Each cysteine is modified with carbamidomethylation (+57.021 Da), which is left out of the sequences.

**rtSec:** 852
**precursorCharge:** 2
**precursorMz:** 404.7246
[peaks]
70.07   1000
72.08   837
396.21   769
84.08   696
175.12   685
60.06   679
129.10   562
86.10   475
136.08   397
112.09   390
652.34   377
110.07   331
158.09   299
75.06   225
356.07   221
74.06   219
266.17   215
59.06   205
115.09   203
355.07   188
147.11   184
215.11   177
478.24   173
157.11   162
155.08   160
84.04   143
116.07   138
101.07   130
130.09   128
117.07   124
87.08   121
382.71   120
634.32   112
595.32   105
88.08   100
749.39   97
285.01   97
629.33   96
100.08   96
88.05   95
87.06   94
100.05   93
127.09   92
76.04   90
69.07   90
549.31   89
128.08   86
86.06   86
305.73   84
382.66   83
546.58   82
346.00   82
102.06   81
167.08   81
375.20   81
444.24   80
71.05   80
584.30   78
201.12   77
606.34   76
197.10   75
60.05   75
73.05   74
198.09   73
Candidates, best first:
* RGYTVGR (prob. 95%)
Formula: C34H57N13O10
Error: -0.6 ppm
Share of listed intensity explained: 35%
Protein match: Large ribosomal subunit protein uL23 (rplW, E6MHM4)
Protein's organism: Pseudoramibacter alactolyticus
Order not fixed by the main ion series: Y3-T4, V5-G6
Ions assigned:
- y1, 175.12
- y5, 595.32
- y6, 652.34
- b4, 478.24
- b6, 634.32
- y1-H2O, 157.11
- y1-NH3, 158.09
- y2-NH3, 215.11
- b2-NH3, 197.10
- prec-NH3++, 396.21
- imm. V, 72.08
- imm. T, 74.06
- imm. R-NH3, 112.09
- imm. Y, 136.08

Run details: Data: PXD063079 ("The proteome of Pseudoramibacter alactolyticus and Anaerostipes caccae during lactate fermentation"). Species listed for the study: Anaerostipes caccae and Pseudoramibacter alactolyticus. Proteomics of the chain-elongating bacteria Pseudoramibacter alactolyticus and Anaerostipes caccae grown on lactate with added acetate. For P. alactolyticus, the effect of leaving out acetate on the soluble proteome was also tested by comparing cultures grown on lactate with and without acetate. Conditions of this sample: material: cells; time: mid-exponential phase. Cleavage enzyme: trypsin. For these measurements the instrument was Q Exactive and fragmentation was done by HCD.